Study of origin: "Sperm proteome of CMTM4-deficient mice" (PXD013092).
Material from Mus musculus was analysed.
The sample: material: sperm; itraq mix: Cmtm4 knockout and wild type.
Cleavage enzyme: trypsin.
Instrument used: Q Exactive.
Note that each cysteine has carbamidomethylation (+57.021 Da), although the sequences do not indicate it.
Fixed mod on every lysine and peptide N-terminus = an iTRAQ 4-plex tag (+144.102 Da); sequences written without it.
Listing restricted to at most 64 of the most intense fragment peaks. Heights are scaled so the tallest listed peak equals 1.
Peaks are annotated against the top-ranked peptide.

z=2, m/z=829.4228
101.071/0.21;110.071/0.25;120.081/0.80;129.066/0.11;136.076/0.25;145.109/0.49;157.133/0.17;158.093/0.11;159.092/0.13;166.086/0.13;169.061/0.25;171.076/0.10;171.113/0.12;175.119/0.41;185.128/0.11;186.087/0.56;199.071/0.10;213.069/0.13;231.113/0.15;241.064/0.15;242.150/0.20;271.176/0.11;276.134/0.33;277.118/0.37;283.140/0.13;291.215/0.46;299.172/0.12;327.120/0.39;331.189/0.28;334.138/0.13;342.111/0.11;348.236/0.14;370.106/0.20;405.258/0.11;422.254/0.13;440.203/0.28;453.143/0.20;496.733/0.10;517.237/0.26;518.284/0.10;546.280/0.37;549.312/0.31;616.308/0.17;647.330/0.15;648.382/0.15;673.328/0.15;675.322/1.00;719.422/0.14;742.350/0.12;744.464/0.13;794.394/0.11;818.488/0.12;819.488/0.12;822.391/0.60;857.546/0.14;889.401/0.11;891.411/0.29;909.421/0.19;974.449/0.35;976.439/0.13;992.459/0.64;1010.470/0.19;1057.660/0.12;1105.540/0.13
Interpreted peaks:
mz,ion
166.086,y_1
331.189,b_1
546.280,b_3
675.322,b_4
822.391,b_5
909.421,b_6
1010.470,b_7
276.134,y_2-H2O
277.118,y_2-NH3
334.138,y_3-NH3
891.411,b_6-H2O
992.459,b_7-H2O
1105.540,b_8-H2O
518.284,a_3
647.330,a_4
794.394,a_5
242.150,internal AIG
299.172,internal IGQ
101.071,imm Q
120.081,imm F
159.092,imm W
145.109,cleaved tag
Candidate: WSQEFSTLAIGQF
Confidence in the match: 0.99
Elemental formula: C75[13C]3H112N17[15N]O22; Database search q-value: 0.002; Protein's organism: Mus musculus; Specificity: one end was not made by the enzyme; Stretches of unproven order: S2-Q3, L8-Q12